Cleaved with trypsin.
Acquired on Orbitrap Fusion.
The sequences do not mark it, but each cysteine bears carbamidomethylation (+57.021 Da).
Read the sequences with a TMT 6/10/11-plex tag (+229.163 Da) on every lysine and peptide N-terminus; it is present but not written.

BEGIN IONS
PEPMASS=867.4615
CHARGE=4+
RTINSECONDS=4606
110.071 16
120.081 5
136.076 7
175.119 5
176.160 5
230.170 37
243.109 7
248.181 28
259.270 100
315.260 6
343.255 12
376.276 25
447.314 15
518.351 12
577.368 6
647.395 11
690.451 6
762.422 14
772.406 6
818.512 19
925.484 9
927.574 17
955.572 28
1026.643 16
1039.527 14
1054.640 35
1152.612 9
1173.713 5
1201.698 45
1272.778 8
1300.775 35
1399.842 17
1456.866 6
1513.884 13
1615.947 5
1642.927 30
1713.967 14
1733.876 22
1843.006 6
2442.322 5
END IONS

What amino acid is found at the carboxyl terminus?
It is lysine (K).

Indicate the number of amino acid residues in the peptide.
Number of residues: 28.

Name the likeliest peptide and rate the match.
LPHLQHVFVVGGEAESGTNIINYDEAAK, 0.99

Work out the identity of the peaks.
110.071 Imm-H
120.081 Imm-F
136.076 Imm-Y
230.170 cleaved tag
315.260 a1
343.255 b1
376.276 y1
447.314 y2
518.351 y3
577.368 b3
647.395 y4
690.451 b4
762.422 y5
818.512 b5
925.484 y6
927.574 a6
955.572 b6
1026.643 a7
1039.527 y7
1054.640 b7
1152.612 y8
1173.713 a8
1201.698 b8
1272.778 a9
1300.775 b9
1399.842 b10
1456.866 b11
1513.884 b12
1642.927 b13
1713.967 b14
1843.006 b15

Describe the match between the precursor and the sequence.
The calculated m/z comes out at 867.4647, for an error of -3.7 ppm.